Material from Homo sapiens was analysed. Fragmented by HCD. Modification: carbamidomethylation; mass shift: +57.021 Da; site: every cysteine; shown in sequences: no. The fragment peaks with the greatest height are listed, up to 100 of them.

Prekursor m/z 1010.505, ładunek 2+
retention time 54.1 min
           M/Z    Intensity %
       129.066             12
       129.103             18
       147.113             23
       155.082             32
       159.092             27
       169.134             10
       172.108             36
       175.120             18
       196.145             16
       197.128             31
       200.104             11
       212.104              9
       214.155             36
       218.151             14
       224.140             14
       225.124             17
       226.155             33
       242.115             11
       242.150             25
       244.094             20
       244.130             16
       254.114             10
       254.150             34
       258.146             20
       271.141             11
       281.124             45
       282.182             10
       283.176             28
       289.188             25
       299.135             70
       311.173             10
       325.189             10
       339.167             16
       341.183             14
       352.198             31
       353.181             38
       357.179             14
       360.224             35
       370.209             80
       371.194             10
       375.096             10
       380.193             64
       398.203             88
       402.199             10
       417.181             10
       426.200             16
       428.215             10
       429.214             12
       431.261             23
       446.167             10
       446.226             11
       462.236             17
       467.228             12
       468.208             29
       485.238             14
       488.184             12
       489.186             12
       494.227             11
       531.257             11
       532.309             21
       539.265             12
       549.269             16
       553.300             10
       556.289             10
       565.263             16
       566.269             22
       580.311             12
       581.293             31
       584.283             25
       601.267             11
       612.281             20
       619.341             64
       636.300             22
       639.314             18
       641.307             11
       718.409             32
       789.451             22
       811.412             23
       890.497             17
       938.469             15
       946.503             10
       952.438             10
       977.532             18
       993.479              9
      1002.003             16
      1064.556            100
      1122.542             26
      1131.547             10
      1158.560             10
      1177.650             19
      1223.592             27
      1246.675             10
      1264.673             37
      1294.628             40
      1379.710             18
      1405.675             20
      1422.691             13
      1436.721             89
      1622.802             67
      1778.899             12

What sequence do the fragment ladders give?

Neutral precursor mass: 2018.995 Da, from m/z 1010.505 at charge 2+.

y series, read from the C-terminus, beginning at water plus a proton (19.018):
y1 147.113: +128.095 = K
y2 218.151: +71.038 = A
y3 289.188: +71.037 = A
y4 360.224: +71.036 = A
y5 431.261: +71.037 = A
y6 532.309: +101.048 = T
y7 619.341: +87.032 = S
y8 718.409: +99.068 = V
y9 789.451: +71.042 = A
y10 890.497: +101.046 = T
y11 977.532: +87.035 = S
y12 1064.556: +87.024 = S
y13 1177.650: +113.094 = L/I
y14 1264.673: +87.023 = S
y15 1379.710: +115.037 = D
y16 1436.721: +57.011 = G
y17 1622.802: +186.081 = W
y? 1778.899: +156.097 = a gap (could be R, or G + V, in either order)
Step from the last y ion to MH+: 241.10 = unidentified residues

b ions in order from the N-terminus, measured from a proton (1.007):
b? 242.115: +241.108 = unidentified residues
b? 299.135: +57.020 = G
b? 398.203: +99.068 = V
b? 584.283: +186.080 = W
b? 641.307: +57.024 = G

Partial sequence: [241.108 Da]GVWGDSLSSTAVSTAAAAK. Any L could be I.

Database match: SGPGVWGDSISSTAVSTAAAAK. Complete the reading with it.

241.108 = SGP (calculated 241.106)
Whole peptide: calculated 2018.991 Da, measured 2018.995.

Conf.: near certain
Peak annotations: y1 147.113 | y2 218.151 | y3 289.188 | y4 360.224 | y5 431.261 | y6 532.309 | y7 619.341 | y8 718.409 | y9 789.451 | y10 890.497 | y11 977.532 | y12 1064.556 | y13 1177.650 | y14 1264.673 | y15 1379.710 | y16 1436.721 | y17 1622.802 | y19 1778.899 | y20++ 938.469 | b3 242.115 | b4 299.135 | b5 398.203 | b6 584.283 | b7 641.307 | y1-H2O 129.103 | y14-H2O 1246.675 | b4-H2O 281.124 | b5-H2O 380.193 | b6-H2O 566.269 | a4 271.141 | a5 370.209 | a6 556.289 | int. GP 155.082 | int. GPG 212.104 | int. TAA 244.130 | int. PGV 254.150 | int. AVS 258.146 | int. GPGV 311.173 | int. WGDS 446.167 | int. PGVWGD 612.281 | W immonium 159.092